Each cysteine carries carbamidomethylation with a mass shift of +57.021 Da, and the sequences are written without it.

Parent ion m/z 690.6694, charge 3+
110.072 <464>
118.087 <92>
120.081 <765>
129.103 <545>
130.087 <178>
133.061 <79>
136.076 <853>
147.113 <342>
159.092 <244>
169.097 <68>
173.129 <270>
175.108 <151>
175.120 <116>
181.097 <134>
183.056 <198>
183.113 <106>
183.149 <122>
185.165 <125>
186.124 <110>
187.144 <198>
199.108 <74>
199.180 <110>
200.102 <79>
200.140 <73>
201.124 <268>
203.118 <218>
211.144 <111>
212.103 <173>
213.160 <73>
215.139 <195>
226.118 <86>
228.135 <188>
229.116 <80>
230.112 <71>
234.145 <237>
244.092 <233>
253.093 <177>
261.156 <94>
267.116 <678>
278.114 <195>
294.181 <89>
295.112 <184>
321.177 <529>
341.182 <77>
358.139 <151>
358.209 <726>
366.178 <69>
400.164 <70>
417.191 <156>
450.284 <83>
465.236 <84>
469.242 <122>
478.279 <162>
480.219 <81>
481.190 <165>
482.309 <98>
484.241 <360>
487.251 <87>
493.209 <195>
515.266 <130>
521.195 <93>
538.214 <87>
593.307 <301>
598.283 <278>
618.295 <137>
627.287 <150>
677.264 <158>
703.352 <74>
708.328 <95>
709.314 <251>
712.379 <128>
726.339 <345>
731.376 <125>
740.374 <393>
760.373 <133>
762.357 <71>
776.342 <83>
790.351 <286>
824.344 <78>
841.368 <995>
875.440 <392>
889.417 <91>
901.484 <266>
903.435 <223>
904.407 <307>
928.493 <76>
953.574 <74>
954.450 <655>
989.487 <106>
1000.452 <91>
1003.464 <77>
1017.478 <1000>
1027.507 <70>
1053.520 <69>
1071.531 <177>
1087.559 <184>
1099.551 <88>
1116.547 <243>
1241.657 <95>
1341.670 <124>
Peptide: INIHDFYNVLDQNYSSK
Estimated probability: 99%
Molecular formula: C93H136N24O30; Monoisotopic mass: 2068.9854 Da; Backbone bonds with an ion: 14 of 16; Neutral mass: 2068.986 Da; Stretches of unproven order: I1-N2, I3-H4
Interpreted peaks: imm H 110.07, imm F 120.08, y1-H2O 129.10, y1-NH3 130.09, imm Y 136.08, y1 147.11, int VL-CO 185.17, a2 200.14, int LD-CO 201.12, int VL 213.16, b2 228.14, int LD 229.12, y2 234.15, int DQ 244.09, int HD 253.09, int YN 278.11, y3 321.18, int DQN 358.14, int IHD 366.18, int HDF 400.16, a4 450.28, b4 478.28, int NIHD 480.22, y4 484.24, int DQNY 521.20, b5 593.31, y5 598.28, y6-H2O 708.33, y6-NH3 709.31, a6 712.38, y6 726.34, b6 740.37, y7-NH3 824.34, y7 841.37, a7 875.44, b7 903.44, y8 954.45, a8 989.49, b8-NH3 1000.45, b8 1017.48, y9 1053.52, b9 1116.55

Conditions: The study covers Spodoptera frugiperda and Trichoplusia ni. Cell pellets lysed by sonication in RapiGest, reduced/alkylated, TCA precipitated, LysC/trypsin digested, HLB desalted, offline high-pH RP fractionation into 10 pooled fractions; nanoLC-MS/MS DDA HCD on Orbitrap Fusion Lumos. Digestion of the proteins employed trypsin. Where isotope peaks gave a fragment's charge, it was converted to its singly charged m/z.